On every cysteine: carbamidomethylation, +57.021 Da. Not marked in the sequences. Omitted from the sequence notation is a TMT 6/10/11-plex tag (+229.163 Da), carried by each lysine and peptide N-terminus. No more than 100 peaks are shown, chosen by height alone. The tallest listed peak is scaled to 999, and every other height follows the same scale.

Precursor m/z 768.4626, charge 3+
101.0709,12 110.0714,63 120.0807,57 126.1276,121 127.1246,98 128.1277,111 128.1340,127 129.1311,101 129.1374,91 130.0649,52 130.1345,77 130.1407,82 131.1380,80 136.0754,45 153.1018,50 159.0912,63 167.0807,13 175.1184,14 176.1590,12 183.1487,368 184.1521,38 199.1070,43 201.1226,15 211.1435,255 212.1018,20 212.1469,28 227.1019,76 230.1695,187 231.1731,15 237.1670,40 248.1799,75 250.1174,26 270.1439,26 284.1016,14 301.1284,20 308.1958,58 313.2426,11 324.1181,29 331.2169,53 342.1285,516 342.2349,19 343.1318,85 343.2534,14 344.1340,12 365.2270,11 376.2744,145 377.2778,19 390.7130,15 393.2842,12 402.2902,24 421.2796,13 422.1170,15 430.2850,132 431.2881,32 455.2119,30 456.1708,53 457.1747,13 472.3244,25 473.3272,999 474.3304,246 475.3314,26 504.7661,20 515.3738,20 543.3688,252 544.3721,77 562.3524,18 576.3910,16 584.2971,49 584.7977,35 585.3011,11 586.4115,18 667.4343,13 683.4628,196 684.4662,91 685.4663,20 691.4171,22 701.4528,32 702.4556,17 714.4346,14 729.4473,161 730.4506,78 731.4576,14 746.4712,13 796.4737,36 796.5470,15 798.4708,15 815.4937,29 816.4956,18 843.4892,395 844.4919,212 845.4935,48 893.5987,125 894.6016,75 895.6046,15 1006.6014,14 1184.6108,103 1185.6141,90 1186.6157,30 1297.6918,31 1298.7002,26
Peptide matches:
  TVLWNPEDLIPLPIPK, secure, 99%
Elemental formula: C105[13C]8H181N21[15N]2O27
Theoretical neutral mass: 2302.3706 Da
Explained intensity: 89%
Bonds covered: 13 of 15
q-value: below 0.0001
Species: Mus musculus
Measured neutral mass: 2302.366 Da
Matched peaks:
376.2744: y1
473.3272: y2
237.1670: y2²⁺
586.4115: y3
683.4628: y4
342.2349: y4²⁺
796.5470: y5
893.5987: y6
331.2169: b1
430.2850: b2
543.3688: b3
729.4473: b4
843.4892: b5
1184.6108: b8
1297.6918: b9
402.2902: a2
515.3738: a3
701.4528: a4
815.4937: a5
183.1487: internal IP-CO
199.1070: internal PE-CO
211.1435: internal IP
212.1018: internal NP
227.1019: internal PE
301.1284: internal WN
308.1958: internal PLP
324.1181: internal PED-H2O
342.1285: internal PED
421.2796: internal IPLP
455.2119: internal PEDL
456.1708: internal NPED
159.0912: Imm-W
230.1695: whole tag
126.1276: reporter
127.1246: reporter
128.1277: reporter
128.1340: reporter
129.1311: reporter
129.1374: reporter
130.1345: reporter
130.1407: reporter
131.1380: reporter
184.1521: internal IP-CO iso1
212.1469: internal IP iso1
231.1731: whole tag iso1
343.1318: internal PED iso1
344.1340: internal PED iso2
377.2778: y1 iso1
431.2881: b2 iso1
457.1747: internal NPED iso1
474.3304: y2 iso1
475.3314: y2 iso2
544.3721: b3 iso1
684.4662: y4 iso1
685.4663: y4 iso2
702.4556: a4 iso1
730.4506: b4 iso1
731.4576: b4 iso2
816.4956: a5 iso1
844.4919: b5 iso1
845.4935: b5 iso2
894.6016: y6 iso1
895.6046: y6 iso2
1185.6141: b8 iso1
1186.6157: b8 iso2
1298.7002: b9 iso1

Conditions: Sample species: Mus musculus. The protease here was trypsin. Note that the data were acquired on Q Exactive Plus with HCD fragmentation.